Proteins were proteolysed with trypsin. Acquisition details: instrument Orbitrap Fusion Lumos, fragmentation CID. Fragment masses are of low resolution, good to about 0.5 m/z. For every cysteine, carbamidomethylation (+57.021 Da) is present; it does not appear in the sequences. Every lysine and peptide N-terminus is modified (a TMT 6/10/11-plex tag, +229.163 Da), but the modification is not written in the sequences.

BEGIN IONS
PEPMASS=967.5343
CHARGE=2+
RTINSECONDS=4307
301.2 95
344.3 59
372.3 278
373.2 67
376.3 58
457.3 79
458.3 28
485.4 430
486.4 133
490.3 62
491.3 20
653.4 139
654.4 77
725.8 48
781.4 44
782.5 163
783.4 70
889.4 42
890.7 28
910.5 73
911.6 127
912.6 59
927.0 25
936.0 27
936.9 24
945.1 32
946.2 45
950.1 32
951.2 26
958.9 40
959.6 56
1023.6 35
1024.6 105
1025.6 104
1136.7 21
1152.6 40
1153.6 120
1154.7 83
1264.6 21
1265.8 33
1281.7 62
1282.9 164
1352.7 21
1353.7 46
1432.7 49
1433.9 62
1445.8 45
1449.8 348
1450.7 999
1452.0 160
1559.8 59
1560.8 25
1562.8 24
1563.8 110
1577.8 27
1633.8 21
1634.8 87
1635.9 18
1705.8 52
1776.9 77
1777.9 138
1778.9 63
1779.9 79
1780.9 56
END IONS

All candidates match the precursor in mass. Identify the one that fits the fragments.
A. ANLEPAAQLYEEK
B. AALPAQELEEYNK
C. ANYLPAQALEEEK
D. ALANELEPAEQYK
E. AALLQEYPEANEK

The answer is B, AALPAQELEEYNK. Matches (b and y ions) = 5 for A, 20 for B, 3 for C, 6 for D and 10 for E.

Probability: 0.99
Matched peaks: b3 = 485.4, y10 = 1449.8, b2 = 372.3, y4 = 782.5, y3 or b5 = 653.4, b3 iso1 = 486.4, y5 = 911.6, y7 = 1153.6, y6 = 1024.6, b1 = 301.2, y7 iso1 = 1154.7, a3 = 457.3, b7 = 910.5, y4 iso1 = 783.4, b2 iso1 = 373.2, y2 = 490.3, y5 iso1 = 912.6, a2 = 344.3, y1 = 376.3, y10-NH3 = 1432.7, b6 = 781.4, b9 = 1152.6, b8 = 1023.6, y11 = 1562.8, y12 = 1633.8, y9 = 1352.7, y2 iso1 = 491.3